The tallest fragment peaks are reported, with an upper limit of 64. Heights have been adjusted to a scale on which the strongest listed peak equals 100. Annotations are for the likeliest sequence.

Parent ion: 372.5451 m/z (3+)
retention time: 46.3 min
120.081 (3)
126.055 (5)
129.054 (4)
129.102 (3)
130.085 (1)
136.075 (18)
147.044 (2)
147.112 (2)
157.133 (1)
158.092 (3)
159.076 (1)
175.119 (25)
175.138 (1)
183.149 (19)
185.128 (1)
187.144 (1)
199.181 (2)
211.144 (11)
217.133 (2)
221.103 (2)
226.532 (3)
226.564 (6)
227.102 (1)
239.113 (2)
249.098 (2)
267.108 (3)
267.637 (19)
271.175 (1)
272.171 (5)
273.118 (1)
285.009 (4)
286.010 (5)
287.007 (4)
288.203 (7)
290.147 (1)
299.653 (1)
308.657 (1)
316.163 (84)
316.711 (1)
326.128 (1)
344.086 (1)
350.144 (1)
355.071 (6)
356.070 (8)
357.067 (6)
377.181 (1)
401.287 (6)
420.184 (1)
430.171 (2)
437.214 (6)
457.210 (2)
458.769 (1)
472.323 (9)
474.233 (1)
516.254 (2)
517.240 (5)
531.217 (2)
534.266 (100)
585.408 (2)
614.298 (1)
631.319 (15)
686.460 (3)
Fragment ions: 175.119: y1 +R; 288.203: y2 +L; 401.287: y3 +L; 472.323: y4 +A; 585.408: y5 +L; 686.460: y6 +T; 430.171: b3 +YEH; 531.217: b4 +T; 158.092: y1-17; 271.175: y2-17; 136.075: imm Y
First choice: YEHTLALLR (0.99)
Modifications: none; Calculated monoisotopic mass: 1114.6135 Da; Precursor error: -0.0 ppm; Cleavages seen: 6 of 8; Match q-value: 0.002; Protein: M42 family peptidase (CBS1_04250, A0ABX5QRI4); Residues: 319-327; Organism: Fervidobacterium changbaicum; Neutral mass: 1114.613 Da; Specificity: one end was not made by the enzyme

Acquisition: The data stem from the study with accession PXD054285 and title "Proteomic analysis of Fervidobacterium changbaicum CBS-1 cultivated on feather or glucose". The sample was taken from Fervidobacterium changbaicum. Recorded for this sample: strain: CBS-1; genome: CP026721. Digested with trypsin. Acquired on Orbitrap Exploris 480.